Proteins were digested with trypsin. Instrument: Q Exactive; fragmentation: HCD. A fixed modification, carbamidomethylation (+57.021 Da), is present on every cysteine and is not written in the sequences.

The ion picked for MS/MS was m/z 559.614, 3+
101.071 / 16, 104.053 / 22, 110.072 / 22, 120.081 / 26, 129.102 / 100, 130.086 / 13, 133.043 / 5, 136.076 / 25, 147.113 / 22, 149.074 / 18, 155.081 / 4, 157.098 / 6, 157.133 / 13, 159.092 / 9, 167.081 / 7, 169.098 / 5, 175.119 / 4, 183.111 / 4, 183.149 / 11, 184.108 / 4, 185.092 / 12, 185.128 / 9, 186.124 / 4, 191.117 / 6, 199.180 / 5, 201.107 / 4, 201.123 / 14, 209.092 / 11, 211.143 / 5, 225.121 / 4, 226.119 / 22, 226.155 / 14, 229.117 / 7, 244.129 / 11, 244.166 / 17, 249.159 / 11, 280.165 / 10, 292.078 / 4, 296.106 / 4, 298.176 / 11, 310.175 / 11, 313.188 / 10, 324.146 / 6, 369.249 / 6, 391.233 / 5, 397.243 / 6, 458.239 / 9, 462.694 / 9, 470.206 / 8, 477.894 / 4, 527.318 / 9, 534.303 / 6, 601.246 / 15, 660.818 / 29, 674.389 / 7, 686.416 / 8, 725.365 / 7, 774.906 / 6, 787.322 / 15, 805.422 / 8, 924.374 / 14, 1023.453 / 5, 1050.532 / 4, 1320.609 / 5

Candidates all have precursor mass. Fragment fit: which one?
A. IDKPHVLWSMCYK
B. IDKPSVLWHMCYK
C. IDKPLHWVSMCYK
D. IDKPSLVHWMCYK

IDKPSLVHWMCYK, listed as D. Count of matched b and y ions: 7 for A, 9 for B, 7 for C and 11 for D.

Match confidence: 99%
Marked peaks: immonium M 104.053, immonium H 110.072, y1-H2O 129.102, y1-NH3 130.086, immonium C(cam) 133.043, immonium Y 136.076, y1 147.113, immonium W 159.092, a2 201.123, b2 229.117, int. PSL-H2O 280.165, int. PSL 298.176, y2 310.175, int. KPS 313.188, int. PSLV 397.243, y6++ 462.694, y3 470.206, int. PSLVH 534.303, y4 601.246, y10++ 660.818, y5 787.322, y6 924.374, y7 1023.453, y10 1320.609